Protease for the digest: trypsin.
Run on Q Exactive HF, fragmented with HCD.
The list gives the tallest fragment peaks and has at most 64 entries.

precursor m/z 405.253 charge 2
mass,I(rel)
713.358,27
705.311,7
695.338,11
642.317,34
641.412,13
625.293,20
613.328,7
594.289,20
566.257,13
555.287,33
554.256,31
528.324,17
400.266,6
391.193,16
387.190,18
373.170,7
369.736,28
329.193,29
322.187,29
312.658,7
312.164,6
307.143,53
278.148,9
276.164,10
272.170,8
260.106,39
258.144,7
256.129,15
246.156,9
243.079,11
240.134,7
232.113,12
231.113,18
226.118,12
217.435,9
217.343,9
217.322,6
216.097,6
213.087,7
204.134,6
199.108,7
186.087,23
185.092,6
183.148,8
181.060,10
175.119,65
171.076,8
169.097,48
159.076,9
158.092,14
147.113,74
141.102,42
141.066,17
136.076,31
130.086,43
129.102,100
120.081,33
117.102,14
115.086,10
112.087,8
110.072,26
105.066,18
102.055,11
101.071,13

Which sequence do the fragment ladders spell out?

The precursor's neutral mass is 808.491 Da, given m/z 405.253 and charge 2+.

Beginning at water plus a proton (19.018), read the y ions from the C-terminus:
y1 175.119: +156.101 = R
y2 272.170: +97.051 = P
y3 400.266: +128.096 = K
y4 528.324: +128.058 = Q
y5 641.412: +113.088 = L/I
MH+ - last y ion: 168.09 = possibly A + P (order not shown)

Combined: <168.09>LQKPR. These steps give only the mass of each gap. Leu and Ile weigh the same, so both are written L.

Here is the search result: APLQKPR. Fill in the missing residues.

AP accounts for the 168.09 gap (calc. 168.090).
Peptide mass: 808.492 Da (calculated).

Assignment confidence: confident
Fragment assignments: y1+ 175.119; b2+ 169.097; a2+ 141.102; y6++ 369.736; y4+ 528.324; y1-NH3+ 158.092; imm(Q) 101.071; y5+ 641.412; y2+ 272.170; imm(R-NH3) 112.087; y3+ 400.266